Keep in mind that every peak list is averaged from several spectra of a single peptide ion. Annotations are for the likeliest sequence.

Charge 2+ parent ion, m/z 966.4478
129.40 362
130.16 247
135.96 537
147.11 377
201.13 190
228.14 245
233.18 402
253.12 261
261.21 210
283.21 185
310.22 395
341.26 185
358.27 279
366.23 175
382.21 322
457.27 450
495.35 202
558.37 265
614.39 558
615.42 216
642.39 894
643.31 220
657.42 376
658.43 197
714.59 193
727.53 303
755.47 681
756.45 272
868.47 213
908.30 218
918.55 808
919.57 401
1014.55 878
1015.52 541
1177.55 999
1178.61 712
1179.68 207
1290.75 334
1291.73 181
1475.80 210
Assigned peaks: 1177.55 -> y9+; 642.39 -> b5+; 1014.55 -> y8+; 918.55 -> b7+; 1178.61 -> y9+ iso1; 755.47 -> b6+; 614.39 -> a5+; 135.96 -> imm. Y; 457.27 -> y3+; 233.18 -> a2+; 919.57 -> b7+ iso1; 310.22 -> y2+; 147.11 -> y1+; 657.42 -> y5+; 1290.75 -> y10+; 756.45 -> b6+ iso1; 643.31 -> b5+ iso1; 261.21 -> b2+; 1475.80 -> b12+; 658.43 -> y5+ iso1; 714.59 -> y11++; 1291.73 -> y10+ iso1
Leading candidate: FIEDHIYPMEAEFYK (prob. 99%)
Mods: none
Elemental formula: C92H126N18O26S
Theoretical neutral mass: 1930.8811 Da
Matched intensity: 69%

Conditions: The analysed material came from Zea mays. Ions fragmented via HCD. Fragment m/z values are accurate only to about 0.5.